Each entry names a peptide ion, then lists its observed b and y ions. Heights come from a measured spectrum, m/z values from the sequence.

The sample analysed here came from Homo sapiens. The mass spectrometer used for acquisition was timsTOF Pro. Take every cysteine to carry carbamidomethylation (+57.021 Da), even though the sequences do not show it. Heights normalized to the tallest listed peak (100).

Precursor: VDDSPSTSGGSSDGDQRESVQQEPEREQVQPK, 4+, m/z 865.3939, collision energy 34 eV
330.130 100 "b(3)"
417.162 83 "b(4)"
514.214 16 "b(5)"
702.294 65 "b(7)"
903.369 63 "b(10)"

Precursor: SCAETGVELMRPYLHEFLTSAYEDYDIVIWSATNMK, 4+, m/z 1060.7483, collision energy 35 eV
278.153 54 "y(2)"
392.196 46 "y(3)"
493.244 77 "y(4)"
525.276 52 "y(9)^2"
564.281 46 "y(5)"
581.818 64 "y(10)^2"
651.313 98 "y(6)"
834.330 35 "b(8)"
837.392 82 "y(7)"
924.430 100 "y(15)^2"
950.476 72 "y(8)"
1049.545 28 "y(9)"
1162.629 41 "y(10)"
1184.064 60 "y(20)^2"
1234.555 45 "b(11)"

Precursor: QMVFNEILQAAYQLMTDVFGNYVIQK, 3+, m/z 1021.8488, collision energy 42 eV
388.255 100 "y(3)"
749.329 76 "b(6)"
821.452 44 "y(7)"
968.520 40 "y(8)"
975.497 29 "b(8)"
1174.593 15 "b(10)"
1279.652 58 "y(22)^2"
1527.788 48 "y(13)"

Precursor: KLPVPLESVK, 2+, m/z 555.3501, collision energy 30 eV
333.213 41 "y(3)"
438.307 28 "b(4)"
672.393 63 "y(6)"
771.461 28 "y(7)"
868.514 100 "y(8)"
981.598 24 "y(9)"

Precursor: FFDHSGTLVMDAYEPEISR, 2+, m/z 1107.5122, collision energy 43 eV
547.230 100 "b(4)"
634.262 54 "b(5)"
730.373 73 "y(6)"
792.331 60 "b(7)"
905.415 64 "b(8)"
1079.500 38 "y(9)"
1613.694 17 "b(14)"

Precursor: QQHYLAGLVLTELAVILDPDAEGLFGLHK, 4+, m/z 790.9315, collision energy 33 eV
505.775 50 "b(9)^2"
592.309 57 "y(11)^2"
612.840 84 "b(11)^2"
649.822 100 "y(12)^2"
762.906 59 "y(14)^2"
771.451 54 "y(7)"
798.389 42 "b(7)"
818.956 59 "b(15)^2"
847.959 73 "y(16)^2"
904.501 82 "y(17)^2"
1010.542 12 "b(9)"
1019.546 43 "y(19)^2"
1125.623 42 "y(21)^2"

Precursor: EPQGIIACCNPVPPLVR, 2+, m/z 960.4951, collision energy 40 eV
274.187 55 "y(2)"
484.324 35 "y(4)"
525.267 38 "b(5)"
581.377 100 "y(5)"
638.351 4 "b(6)"
680.445 24 "y(6)"
709.388 50 "b(7)"
777.498 48 "y(7)"
869.419 67 "b(8)"
891.541 22 "y(8)"
1029.449 28 "b(9)"
1051.572 39 "y(9)"
1211.602 24 "y(10)"
1282.640 50 "y(11)"
1339.613 47 "b(12)"
1395.724 31 "y(12)"

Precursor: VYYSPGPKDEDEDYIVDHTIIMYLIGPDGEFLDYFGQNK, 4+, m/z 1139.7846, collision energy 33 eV
389.214 69 "y(3)"
446.236 52 "y(4)"
593.304 73 "y(5)"
659.309 17 "y(11)^2"
756.367 85 "y(6)"
765.349 100 "y(13)^2"
793.860 81 "y(14)^2"
871.394 64 "y(7)"
984.479 41 "y(8)"
1131.547 56 "y(9)"
1136.526 42 "b(10)"
1372.625 56 "b(23)^2"
1529.691 35 "y(13)"

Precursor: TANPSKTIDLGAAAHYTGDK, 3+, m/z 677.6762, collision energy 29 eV
262.140 34 "y(2)"
384.188 75 "b(4)"
666.333 84 "y(13)^2"
856.934 47 "b(17)^2"
872.947 53 "y(17)^2"
885.444 74 "b(18)^2"
929.968 37 "y(18)^2"
942.958 100 "b(19)^2"

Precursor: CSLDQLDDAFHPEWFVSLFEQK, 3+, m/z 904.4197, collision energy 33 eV
604.240 61 "b(5)"
940.454 100 "y(15)^2"
947.378 22 "b(8)"
1054.510 61 "y(17)^2"
1118.539 47 "y(18)^2"
1176.053 80 "y(19)^2"
1183.615 35 "y(9)"